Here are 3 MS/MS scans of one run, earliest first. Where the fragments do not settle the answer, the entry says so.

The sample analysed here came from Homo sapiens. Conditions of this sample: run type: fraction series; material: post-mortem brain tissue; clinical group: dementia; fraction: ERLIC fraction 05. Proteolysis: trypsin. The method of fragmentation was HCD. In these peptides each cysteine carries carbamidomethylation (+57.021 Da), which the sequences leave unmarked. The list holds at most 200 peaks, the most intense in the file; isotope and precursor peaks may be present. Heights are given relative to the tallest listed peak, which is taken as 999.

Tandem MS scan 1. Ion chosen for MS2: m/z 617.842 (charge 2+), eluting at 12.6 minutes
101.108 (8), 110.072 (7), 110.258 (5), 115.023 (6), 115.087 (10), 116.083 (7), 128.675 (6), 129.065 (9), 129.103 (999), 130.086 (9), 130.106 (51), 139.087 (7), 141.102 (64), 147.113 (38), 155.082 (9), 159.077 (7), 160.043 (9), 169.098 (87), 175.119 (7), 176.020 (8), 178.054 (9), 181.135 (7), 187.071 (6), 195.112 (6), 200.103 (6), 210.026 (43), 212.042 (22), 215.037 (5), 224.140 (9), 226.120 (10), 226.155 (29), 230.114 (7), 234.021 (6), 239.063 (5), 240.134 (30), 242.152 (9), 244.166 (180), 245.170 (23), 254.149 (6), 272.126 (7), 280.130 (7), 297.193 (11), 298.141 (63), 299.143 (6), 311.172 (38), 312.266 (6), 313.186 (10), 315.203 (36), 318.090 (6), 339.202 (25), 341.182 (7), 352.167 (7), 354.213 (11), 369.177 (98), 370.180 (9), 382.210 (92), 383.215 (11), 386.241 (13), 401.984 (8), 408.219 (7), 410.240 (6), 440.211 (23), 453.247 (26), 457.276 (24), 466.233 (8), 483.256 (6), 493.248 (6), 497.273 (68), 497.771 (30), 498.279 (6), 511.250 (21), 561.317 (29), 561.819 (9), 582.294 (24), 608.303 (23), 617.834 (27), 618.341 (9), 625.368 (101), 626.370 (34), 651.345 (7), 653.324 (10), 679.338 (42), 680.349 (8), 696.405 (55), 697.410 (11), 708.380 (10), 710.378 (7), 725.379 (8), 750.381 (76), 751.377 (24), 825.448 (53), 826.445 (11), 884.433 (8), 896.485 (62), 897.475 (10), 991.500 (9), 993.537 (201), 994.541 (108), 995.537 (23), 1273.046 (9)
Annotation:
147.113: y1 +K
244.166: y2 +P
315.203: y3 +A
386.241: y4 +A
457.276: y5 +A
625.368: y7 +PA
313.186: y7^2+
696.405: y8 +A
825.448: y9 +E
896.485: y10 +A
993.537: y11 +P
497.273: y11^2+
561.317: y12^2+ +K
242.152: b2 +(ac)-AK
339.202: b3 +P
410.240: b4 +A
129.103: y1-H2O
130.086: y1-NH3
226.155: y2-H2O
297.193: y3-H2O
224.140: b2-H2O
240.134: internal-APA
272.126: internal-AEA
280.130: internal-PAE-H2O
298.141: internal-PAE
311.172: internal-APAA
369.177: internal-PAEA
382.210: internal-PAAAA
466.233: internal-PAEAP
101.108: imm. K
130.106: y1-H2O isotope
245.170: y2 isotope
299.143: internal-PAE isotope
370.180: internal-PAEA isotope
383.215: internal-PAAAA isotope
497.771: y11^2+ isotope
561.819: y12^2+ isotope
626.370: y7 isotope
697.410: y8 isotope
826.445: y9 isotope
994.541: y11 isotope
995.537: y11 2nd isotope
Proposed peptides:
1) (ac)-AKPAEAPAAAAPK (prob. 0.99)
PTMs: acetylation on the N-terminus
Calculated monoisotopic mass: 1233.6717 Da
Protein's organism: Homo sapiens
Order not shown by the fragments: P7-A8

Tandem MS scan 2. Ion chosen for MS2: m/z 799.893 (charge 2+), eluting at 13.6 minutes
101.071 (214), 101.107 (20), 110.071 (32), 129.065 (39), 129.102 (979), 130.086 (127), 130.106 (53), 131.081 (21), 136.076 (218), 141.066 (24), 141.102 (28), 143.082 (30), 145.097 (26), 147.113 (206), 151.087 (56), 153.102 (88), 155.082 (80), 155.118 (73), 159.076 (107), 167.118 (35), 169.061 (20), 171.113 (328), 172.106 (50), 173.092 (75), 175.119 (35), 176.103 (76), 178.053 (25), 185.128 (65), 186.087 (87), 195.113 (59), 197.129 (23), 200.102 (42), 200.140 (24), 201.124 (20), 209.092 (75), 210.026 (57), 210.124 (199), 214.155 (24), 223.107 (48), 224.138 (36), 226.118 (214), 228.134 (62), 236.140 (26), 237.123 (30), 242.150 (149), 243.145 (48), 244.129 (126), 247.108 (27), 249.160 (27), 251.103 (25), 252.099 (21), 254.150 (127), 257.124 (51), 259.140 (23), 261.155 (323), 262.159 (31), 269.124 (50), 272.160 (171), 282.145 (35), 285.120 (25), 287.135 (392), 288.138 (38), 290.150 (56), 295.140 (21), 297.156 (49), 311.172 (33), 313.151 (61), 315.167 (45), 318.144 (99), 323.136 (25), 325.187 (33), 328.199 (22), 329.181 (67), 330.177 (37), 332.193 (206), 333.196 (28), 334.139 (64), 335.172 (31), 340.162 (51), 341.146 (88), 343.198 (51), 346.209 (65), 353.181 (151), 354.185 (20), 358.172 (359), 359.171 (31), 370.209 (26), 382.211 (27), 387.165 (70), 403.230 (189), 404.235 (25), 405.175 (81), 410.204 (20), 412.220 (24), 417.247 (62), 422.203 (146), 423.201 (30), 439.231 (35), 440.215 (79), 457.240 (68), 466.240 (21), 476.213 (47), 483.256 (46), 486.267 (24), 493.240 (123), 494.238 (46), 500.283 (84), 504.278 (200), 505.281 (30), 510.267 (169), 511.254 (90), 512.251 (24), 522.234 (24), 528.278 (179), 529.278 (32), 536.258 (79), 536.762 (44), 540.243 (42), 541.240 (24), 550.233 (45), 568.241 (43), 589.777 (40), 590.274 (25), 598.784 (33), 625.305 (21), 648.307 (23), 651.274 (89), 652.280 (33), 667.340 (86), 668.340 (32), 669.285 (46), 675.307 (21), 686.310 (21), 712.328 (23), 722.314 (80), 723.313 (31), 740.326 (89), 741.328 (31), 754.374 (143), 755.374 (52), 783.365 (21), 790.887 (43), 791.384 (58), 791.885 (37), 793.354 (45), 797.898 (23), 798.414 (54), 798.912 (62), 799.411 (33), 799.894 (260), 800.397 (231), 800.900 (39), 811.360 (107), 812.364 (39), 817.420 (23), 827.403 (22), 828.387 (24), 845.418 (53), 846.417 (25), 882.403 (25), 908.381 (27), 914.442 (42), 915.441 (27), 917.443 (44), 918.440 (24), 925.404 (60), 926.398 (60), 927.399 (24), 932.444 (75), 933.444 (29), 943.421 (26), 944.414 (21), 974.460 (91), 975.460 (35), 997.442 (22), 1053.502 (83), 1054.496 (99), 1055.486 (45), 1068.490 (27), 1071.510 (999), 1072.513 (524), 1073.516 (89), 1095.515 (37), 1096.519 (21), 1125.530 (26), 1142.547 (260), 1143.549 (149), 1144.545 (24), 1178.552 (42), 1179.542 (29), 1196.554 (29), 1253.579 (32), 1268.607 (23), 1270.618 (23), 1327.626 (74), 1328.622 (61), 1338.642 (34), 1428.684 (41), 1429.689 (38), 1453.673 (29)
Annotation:
147.113: y1 +K
261.155: y2 +N
332.193: y3 +A
403.230: y4 +A
504.278: y5 +T
667.340: y6 +Y
754.374: y7 +S
917.443: y8 +Y
974.460: y9 +G
1071.510: y10 +P
536.258: y10^2+
1142.547: y11 +A
1327.626: y13 +GQ
1428.684: y14 +T
171.113: b1 +(ac)-K
272.160: b2 +T
329.181: b3 +G
457.240: b4 +Q
528.278: b5 +A
845.418: b8 +PGY
932.444: b9 +S
1095.515: b10 +Y
1196.554: b11 +T
598.784: b11^2+
1338.642: b13 +AA
129.102: y1-H2O
130.086: y1-NH3
243.145: y2-H2O
244.129: y2-NH3
315.167: y3-NH3
486.267: y5-H2O
1053.502: y10-H2O
1125.530: y11-NH3
1253.579: y12-NH3
254.150: b2-H2O
311.172: b3-H2O
439.231: b4-H2O
440.215: b4-NH3
510.267: b5-H2O
511.254: b5-NH3
827.403: b8-H2O
828.387: b8-NH3
914.442: b9-H2O
1178.552: b11-H2O
589.777: b11-H2O^2+
500.283: a5
817.420: a8
790.887: precursor-H2O^2+
791.384: precursor-NH3^2+
799.894: precursor^2+
131.081: internal-TG-CO
141.066: internal-TG-H2O
143.082: internal-AA
145.097: internal-TA-CO
155.082: internal-PG
159.076: internal-TG
173.092: internal-TA
186.087: internal-GQ
200.102: internal-QA
223.107: internal-YS-CO
226.118: internal-APG
251.103: internal-YS
257.124: internal-GQA
269.124: internal-TGQ-H2O
287.135: internal-TGQ
297.156: internal-QAP
318.144: internal-PGY
358.172: internal-TGQA
405.175: internal-PGYS
568.241: internal-PGYSY
669.285: internal-PGYSYT
101.071: imm. Q
101.107: imm. K
136.076: imm. Y
130.106: y1-H2O isotope
262.159: y2 isotope
288.138: internal-TGQ isotope
333.196: y3 isotope
404.235: y4 isotope
505.281: y5 isotope
529.278: b5 isotope
536.762: y10^2+ isotope
590.274: b11-H2O^2+ isotope
668.340: y6 isotope
755.374: y7 isotope
791.885: precursor-NH3^2+ isotope
800.397: precursor^2+ isotope
800.900: precursor^2+ 2nd isotope
846.417: b8 isotope
915.441: b9-H2O isotope
918.440: y8 isotope
933.444: b9 isotope
975.460: y9 isotope
1054.496: y10-H2O isotope
1072.513: y10 isotope
1073.516: y10 2nd isotope
1096.519: b10 isotope
1143.549: y11 isotope
1144.545: y11 2nd isotope
1328.622: y13 isotope
1429.689: y14 isotope
Proposed peptides:
1) (ac)-KTGQAPGYSYTAANK (prob. 0.99)
PTMs: acetylation on the N-terminus
Calculated monoisotopic mass: 1597.7736 Da
Protein's organism: Homo sapiens
Order not shown by the fragments: none

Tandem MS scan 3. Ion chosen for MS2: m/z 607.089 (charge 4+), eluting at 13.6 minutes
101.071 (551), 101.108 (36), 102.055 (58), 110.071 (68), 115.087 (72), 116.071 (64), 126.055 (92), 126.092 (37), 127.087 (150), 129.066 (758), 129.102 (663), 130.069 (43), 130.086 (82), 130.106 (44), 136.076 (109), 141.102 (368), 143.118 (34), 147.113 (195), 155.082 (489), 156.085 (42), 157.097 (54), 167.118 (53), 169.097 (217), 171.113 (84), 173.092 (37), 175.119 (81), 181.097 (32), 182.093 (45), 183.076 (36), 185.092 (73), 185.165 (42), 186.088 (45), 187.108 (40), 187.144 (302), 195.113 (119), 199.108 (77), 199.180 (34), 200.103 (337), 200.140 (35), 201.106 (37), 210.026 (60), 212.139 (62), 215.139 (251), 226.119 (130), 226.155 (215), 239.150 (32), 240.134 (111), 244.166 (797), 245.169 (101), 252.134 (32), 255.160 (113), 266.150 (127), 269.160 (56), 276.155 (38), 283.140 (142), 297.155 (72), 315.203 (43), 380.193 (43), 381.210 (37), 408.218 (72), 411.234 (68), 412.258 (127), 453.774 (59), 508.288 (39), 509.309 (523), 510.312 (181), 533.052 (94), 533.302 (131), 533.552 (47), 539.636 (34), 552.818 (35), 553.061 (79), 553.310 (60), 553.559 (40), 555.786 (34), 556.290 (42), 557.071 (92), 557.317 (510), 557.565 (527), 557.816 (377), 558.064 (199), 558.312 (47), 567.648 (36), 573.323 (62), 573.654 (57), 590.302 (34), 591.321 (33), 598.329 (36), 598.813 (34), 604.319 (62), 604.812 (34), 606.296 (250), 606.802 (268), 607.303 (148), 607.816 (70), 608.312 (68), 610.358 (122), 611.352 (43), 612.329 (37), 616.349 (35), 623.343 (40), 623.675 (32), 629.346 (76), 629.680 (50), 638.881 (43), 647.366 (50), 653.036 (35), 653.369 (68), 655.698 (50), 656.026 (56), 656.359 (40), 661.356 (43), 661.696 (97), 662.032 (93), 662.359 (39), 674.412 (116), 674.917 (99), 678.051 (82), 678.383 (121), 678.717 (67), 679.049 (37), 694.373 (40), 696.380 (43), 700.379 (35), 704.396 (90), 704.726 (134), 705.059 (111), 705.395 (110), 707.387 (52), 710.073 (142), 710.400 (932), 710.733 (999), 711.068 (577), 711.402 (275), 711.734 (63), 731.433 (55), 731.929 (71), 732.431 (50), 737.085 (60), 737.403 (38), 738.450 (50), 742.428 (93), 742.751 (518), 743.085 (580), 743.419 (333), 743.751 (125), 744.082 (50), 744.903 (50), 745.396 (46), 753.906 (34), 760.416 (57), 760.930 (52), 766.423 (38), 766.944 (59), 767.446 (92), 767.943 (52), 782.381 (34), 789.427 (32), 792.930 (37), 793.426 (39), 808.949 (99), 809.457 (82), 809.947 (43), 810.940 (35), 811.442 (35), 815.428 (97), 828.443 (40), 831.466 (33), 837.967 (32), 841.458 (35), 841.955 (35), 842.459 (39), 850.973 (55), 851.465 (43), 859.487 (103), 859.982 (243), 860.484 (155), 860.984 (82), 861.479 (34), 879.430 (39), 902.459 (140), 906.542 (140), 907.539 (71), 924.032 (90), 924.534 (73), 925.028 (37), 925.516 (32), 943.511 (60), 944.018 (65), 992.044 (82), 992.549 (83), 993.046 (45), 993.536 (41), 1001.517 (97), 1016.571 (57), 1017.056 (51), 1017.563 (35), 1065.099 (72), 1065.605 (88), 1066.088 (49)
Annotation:
147.113: y1 +K
244.166: y2 +P
315.203: y3 +A
412.258: y4 +P
509.309: y5 +P
255.160: y5^2+
610.358: y6 +T
738.450: y7 +K
906.542: y9 +PA
453.774: y9^2+
674.412: y13^2+
731.929: y14^2+ +N(deam)
767.446: y15^2+ +A
831.466: y16^2+ +Q
859.982: y17^2+ +G
924.032: y18^2+ +K
616.349: y18^3+
1016.571: y20^2+ +GQ
678.051: y20^3+
1065.099: y21^2+ +P
710.400: y21^3+
742.751: y22^3+ +P
557.317: y22^4+
766.423: y23^3+ +A
129.066: b2 +GA
200.103: b3 +A
297.155: b4 +P
707.387: b8
129.102: y1-H2O
130.086: y1-NH3
226.155: y2-H2O
850.973: y17-H2O^2+
182.093: b3-H2O
101.071: a2
269.160: a4
127.087: internal-PG-CO
141.102: internal-AP-CO
155.082: internal-PG
167.118: internal-PP-CO
169.097: internal-AP
171.113: internal-TP-CO
173.092: internal-AT
181.097: internal-TP-H2O
186.088: internal-GQ
195.113: internal-PP
199.108: internal-TP
200.140: internal-AK
240.134: internal-AAP
252.134: internal-PPG
266.150: internal-APP
283.140: internal-PGQ
380.193: internal-PPGQ
411.234: internal-PGQK
508.288: internal-PPGQK
101.108: imm. K
130.069: b2 isotope
130.106: y1-H2O isotope
156.085: internal-PG isotope
201.106: b3 isotope
245.169: y2 isotope
510.312: y5 isotope
557.565: y22^4+ isotope
557.816: y22^4+ 2nd isotope
558.064: y22^4+ 3rd isotope
674.917: y13^2+ isotope
678.383: y20^3+ isotope
678.717: y20^3+ 2nd isotope
679.049: y20^3+ 3rd isotope
710.733: y21^3+ isotope
711.068: y21^3+ 2nd isotope
711.402: y21^3+ 3rd isotope
732.431: y14^2+ isotope
743.085: y22^3+ isotope
743.419: y22^3+ 2nd isotope
743.751: y22^3+ 3rd isotope
767.943: y15^2+ isotope
860.484: y17^2+ isotope
860.984: y17^2+ 2nd isotope
861.479: y17^2+ 3rd isotope
907.539: y9 isotope
924.534: y18^2+ isotope
925.028: y18^2+ 2nd isotope
1065.605: y21^2+ isotope
Proposed peptides:
1) GAAPPGQKGQAN(deam)ATRIPAKTPPAPK (prob. 0.60)
2) GAAPPGQKGQ(deam)ANATRIPAKTPPAPK (prob. 0.40)
Protein's organism: Homo sapiens